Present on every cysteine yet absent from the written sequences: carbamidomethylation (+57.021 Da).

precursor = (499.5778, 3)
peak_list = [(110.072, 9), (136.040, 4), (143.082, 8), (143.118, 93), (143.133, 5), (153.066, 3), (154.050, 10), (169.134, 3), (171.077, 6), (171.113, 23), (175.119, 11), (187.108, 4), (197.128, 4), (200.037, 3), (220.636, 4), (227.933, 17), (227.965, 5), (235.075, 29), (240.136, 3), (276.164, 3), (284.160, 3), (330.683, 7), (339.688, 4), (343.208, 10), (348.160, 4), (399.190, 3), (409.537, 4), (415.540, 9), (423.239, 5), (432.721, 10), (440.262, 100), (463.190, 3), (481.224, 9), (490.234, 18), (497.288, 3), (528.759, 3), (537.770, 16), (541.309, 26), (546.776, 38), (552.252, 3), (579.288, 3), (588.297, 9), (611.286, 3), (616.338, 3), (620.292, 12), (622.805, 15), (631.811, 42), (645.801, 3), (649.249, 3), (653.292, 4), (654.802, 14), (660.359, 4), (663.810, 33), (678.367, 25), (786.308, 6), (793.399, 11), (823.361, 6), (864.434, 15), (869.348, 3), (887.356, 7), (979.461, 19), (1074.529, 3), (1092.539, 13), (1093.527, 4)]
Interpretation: AVSM[Oxidation]LDADHTPPAR
Match confidence: almost certain
Formula: C62H101N19O22S
Calculated monoisotopic mass: 1495.7089 Da
Bond coverage: 11 of 13
Residues whose order the peaks leave open: A1-V2, P12-A13
Fragment annotation: 175.119 y1 | 343.208 y3 | 440.262 y4 | 220.636 y4^2+ | 541.309 y5 | 678.367 y6 | 339.688 y6^2+ | 793.399 y7 | 864.434 y8 | 432.721 y8^2+ | 979.461 y9 | 490.234 y9^2+ | 1092.539 y10 | 546.776 y10^2+ | 620.292 y11^2+ | 663.810 y12^2+ | 171.113 b2 | 423.239 y4-17 | 660.359 y6-18 | 330.683 y6-18^2+ | 481.224 y9-18^2+ | 1074.529 y10-18 | 537.770 y10-18^2+ | 588.297 y11-64^2+ | 611.286 y11-18^2+ | 631.811 y12-64^2+ | 654.802 y12-18^2+ | 240.136 b3-18 | 143.118 a2 | 187.108 internal VS | 235.075 internal SM[Oxidation] | 348.160 internal SM[Oxidation]L | 110.072 imm(H)

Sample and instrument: Organisms in this study: Mus musculus and Heterocephalus glaber. Sample details: extract: in-gel tryptic digest. Proteolytic enzyme: trypsin. Run on Orbitrap Exploris 480, fragmented with HCD.